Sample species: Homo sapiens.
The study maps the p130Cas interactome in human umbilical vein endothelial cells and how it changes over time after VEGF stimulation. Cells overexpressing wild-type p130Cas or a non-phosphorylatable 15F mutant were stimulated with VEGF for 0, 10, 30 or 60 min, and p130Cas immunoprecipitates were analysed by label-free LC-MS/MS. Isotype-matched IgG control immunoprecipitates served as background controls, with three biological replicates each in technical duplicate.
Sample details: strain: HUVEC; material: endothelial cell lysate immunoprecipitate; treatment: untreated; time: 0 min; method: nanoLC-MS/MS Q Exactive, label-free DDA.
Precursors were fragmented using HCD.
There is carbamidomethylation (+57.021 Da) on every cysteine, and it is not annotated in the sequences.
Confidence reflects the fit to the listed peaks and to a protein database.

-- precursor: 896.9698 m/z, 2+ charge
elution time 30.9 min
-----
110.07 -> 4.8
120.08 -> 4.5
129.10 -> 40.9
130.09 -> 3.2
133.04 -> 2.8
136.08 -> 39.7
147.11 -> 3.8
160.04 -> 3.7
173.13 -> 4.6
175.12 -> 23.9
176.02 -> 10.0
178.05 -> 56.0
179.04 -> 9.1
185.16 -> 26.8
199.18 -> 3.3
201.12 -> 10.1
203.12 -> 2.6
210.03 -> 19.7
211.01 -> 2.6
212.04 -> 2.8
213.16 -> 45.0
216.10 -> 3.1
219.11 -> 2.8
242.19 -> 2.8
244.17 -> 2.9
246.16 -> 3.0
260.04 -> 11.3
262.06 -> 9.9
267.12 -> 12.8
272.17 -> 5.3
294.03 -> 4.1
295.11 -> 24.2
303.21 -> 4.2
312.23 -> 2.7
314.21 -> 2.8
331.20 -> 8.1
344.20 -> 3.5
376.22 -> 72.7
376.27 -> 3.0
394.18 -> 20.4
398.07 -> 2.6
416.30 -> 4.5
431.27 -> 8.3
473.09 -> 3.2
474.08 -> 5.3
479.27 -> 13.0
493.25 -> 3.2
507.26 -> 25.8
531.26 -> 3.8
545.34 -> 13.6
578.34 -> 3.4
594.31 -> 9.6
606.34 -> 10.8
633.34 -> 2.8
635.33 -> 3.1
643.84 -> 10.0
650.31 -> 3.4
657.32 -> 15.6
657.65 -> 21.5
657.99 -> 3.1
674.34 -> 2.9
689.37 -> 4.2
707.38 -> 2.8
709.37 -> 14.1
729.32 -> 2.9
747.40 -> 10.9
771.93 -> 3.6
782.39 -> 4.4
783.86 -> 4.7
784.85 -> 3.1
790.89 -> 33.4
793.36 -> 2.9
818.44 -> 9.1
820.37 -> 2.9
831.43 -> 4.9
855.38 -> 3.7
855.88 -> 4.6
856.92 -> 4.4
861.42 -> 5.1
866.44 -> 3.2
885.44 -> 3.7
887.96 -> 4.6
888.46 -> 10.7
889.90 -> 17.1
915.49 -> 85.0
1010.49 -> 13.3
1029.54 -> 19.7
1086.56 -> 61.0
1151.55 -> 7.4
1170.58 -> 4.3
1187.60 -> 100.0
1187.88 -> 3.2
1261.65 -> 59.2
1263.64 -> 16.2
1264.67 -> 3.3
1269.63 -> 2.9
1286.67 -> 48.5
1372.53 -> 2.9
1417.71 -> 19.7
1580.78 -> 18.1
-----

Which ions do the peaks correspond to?
y1 175.12
y2 303.21
y3 416.30
y4 545.34
y6 747.40
y7 818.44
y8 915.49
y9 1029.54
y10 1086.56
y11 1187.60
y11++ 594.31
y12 1286.67
y12++ 643.84
y13 1417.71
y13++ 709.37
y14 1580.78
y14++ 790.89
b2 213.16
b3 376.22
b4 507.26
b5 606.34
b6 707.38
y11-NH3 1170.58
y12-NH3 1269.63
y12-NH3++ 635.33
y14-NH3++ 782.39
y15-H2O++ 831.43
b6-H2O 689.37
b8-NH3 861.42
a2 185.16
a4 479.27
a5 578.34
precursor-H2O++ 887.96
precursor-NH3++ 888.46
int. VT-CO 173.13
int. VT 201.12
int. IK 242.19
int. YM-CO 267.12
int. YM 295.11
int. VYM 394.18
int. VYMV 493.25
Y immonium 136.08

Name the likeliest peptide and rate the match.
LVYMVTGNPASDEIKR
Certainty: very high
Lower-ranked matches: none close

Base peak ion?
m/z: 1187.60 | Ion: y11 | Description: the last 11 residues (TGNPASDEIKR), charge 1+

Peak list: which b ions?
b2, b3, b4, b5 and b6.

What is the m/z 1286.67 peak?
Peak m/z 1286.67 -> y12: the last 12 residues (VTGNPASDEIKR), charge 1+.

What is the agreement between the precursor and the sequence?
The calculated m/z equals 896.9667; accordingly, the error equals +3.4 ppm.